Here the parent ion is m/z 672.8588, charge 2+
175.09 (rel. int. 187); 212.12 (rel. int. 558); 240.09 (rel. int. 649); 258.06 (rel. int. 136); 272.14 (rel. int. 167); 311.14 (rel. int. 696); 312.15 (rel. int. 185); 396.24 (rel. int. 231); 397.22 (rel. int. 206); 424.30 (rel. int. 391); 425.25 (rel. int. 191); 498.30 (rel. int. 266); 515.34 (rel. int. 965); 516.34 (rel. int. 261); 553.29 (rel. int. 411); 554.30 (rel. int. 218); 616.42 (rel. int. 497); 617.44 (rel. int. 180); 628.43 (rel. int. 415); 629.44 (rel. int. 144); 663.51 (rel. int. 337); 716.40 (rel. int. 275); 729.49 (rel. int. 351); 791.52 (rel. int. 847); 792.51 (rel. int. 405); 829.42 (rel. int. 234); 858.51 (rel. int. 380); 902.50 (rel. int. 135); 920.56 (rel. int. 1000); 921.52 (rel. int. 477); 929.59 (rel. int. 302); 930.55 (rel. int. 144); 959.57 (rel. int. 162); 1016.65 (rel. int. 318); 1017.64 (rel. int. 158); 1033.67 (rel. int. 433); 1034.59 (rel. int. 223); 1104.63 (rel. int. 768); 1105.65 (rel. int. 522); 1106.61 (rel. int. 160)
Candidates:
1. AGAESAELGAISLR	90%
Modifications: none
Formula: C56H97N17O21
Theoretical neutral mass: 1343.7045 Da
Precursor mass error: -1.1 ppm
Intensity explained: 24%
Cleavages seen: 6 of 13
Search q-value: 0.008
What each peak is:
175.09 y1
311.14 b4-H2O
616.42 y6
617.44 y6 isotope
729.49 y7
829.42 a10
858.51 y8
929.59 y9
930.55 y9 isotope
1016.65 y10
1017.64 y10 isotope

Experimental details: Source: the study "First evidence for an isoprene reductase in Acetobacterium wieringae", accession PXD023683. Recorded for this sample: organism: enrichment culture (Acetobacterium wieringae and Comamonas sp.); material: cells; medium: H2/bicarbonate minimal medium; treatment: no isoprene; time: 10 days. Protease: trypsin. The spectra come from Orbitrap Fusion Lumos, and fragmentation was by HCD. Low-resolution MS/MS; allow 0.5 m/z on fragment masses.